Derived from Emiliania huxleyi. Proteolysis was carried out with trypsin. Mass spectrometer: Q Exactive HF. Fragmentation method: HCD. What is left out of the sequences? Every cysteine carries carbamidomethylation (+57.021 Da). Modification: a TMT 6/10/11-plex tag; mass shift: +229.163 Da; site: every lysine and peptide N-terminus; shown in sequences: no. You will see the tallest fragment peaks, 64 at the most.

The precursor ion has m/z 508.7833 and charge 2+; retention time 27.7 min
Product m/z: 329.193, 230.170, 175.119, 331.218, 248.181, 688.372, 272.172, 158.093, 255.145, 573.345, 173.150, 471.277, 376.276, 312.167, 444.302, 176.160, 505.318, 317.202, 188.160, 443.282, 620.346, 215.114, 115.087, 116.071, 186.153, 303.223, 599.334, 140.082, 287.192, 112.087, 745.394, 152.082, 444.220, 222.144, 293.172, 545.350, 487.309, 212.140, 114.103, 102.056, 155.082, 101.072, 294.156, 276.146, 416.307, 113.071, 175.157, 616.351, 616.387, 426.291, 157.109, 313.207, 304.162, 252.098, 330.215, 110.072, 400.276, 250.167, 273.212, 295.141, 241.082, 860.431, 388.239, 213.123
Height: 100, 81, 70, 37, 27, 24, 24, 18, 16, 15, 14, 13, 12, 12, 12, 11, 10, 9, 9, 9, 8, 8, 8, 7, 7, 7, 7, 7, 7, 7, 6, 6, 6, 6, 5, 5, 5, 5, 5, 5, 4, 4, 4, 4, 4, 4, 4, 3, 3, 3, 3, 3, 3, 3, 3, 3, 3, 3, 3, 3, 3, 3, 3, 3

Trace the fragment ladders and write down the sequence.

In neutral form, the 2+ precursor at m/z 508.7833 has a mass of 1015.552 Da.

y ions read from the C-terminal end; the starting point is water plus a proton (19.018):
y1 175.119: +156.101 = R
y2 272.172: +97.053 = P
y3 329.193: +57.021 = G
y4 444.220: +115.027 = D
Whole peptide (MH+) minus the last y ion: 572.34 = a gap of unknown composition

b ladder from the N-terminus, baseline proton = 1.007:
b1 331.218: +330.211 = T with the terminal +229.16
b2 444.302: +113.084 = L/I
b3 573.345: +129.043 = E
b4 688.372: +115.027 = D
b5 745.394: +57.022 = G
Whole peptide (MH+, less water) minus the last b ion: 253.15 = a gap consistent with P + R

The matched sequence, TLEDGPR, has a theoretical mass of 1015.550 Da. The steps do not tell L from I, so the letters chosen there are not shown by the ladders.

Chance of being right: 99%
Interpreted peaks:
329.19 y3+
230.17 intact tag
175.12 y1+
331.22 b1+
688.37 b4+
272.17 y2+
158.09 y1-NH3+
255.15 y2-NH3+
573.35 b3+
312.17 y3-NH3+
444.30 b2+
303.22 a1+
112.09 imm(R-NH3)
745.39 b5+
444.22 y4+
545.35 a3+
102.06 imm(E)
155.08 int(GP)
416.31 a2+
426.29 b2-H2O+
157.11 y1-H2O+